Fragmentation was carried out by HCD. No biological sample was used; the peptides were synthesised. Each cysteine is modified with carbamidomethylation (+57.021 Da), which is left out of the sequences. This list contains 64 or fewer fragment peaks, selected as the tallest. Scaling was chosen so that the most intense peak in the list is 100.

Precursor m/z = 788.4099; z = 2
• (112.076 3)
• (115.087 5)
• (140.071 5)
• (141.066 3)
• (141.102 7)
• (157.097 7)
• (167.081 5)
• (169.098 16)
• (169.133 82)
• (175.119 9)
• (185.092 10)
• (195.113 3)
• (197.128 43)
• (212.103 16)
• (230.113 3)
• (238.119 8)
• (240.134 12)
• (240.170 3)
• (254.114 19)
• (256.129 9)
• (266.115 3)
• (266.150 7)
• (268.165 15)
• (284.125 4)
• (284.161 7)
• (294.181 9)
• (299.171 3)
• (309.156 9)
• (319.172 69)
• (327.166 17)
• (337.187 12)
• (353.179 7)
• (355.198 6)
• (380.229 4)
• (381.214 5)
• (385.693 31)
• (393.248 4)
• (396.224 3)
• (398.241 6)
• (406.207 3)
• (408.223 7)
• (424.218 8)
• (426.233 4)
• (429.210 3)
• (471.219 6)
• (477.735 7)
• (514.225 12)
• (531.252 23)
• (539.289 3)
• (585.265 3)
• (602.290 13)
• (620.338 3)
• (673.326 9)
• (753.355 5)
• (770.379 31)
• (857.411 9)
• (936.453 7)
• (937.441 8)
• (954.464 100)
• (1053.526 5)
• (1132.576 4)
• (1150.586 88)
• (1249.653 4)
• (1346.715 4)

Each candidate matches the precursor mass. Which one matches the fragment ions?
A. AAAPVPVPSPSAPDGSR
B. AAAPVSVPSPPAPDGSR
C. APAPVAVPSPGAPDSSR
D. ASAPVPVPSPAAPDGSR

Answer: D

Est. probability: 99%
Peak labels: 175.119 = y1; 319.172 = y3; 531.252 = y5; 602.290 = y6; 673.326 = y7; 770.379 = y8; 385.693 = y8++; 857.411 = y9; 429.210 = y9++; 954.464 = y10; 477.735 = y10++; 1053.526 = y11; 1150.586 = y12; 1249.653 = y13; 1346.715 = y14; 230.113 = b3; 327.166 = b4; 426.233 = b5; 514.225 = y5-NH3; 585.265 = y6-NH3; 753.355 = y8-NH3; 936.453 = y10-H2O; 937.441 = y10-NH3; 1132.576 = y12-H2O; 141.066 = b2-H2O; 212.103 = b3-H2O; 309.156 = b4-H2O; 408.223 = b5-H2O; 299.171 = a4; 398.241 = a5; 141.102 = internal AP-CO; 157.097 = internal PS-CO; 167.081 = internal PS-H2O; 169.098 = internal AP; 169.133 = internal PV-CO; 185.092 = internal PS; 197.128 = internal PV; 238.119 = internal SAP-H2O; 240.134 = internal PAA; 256.129 = internal SAP; 266.150 = internal VPS-H2O; 268.165 = internal APV; 284.125 = internal APD; 284.161 = internal VPS; 294.181 = internal PVP; 337.187 = internal PAAP; 353.179 = internal PSPA; 355.198 = internal SAPV; 381.214 = internal PVPS; 393.248 = internal PVPV; 424.218 = internal PSPAA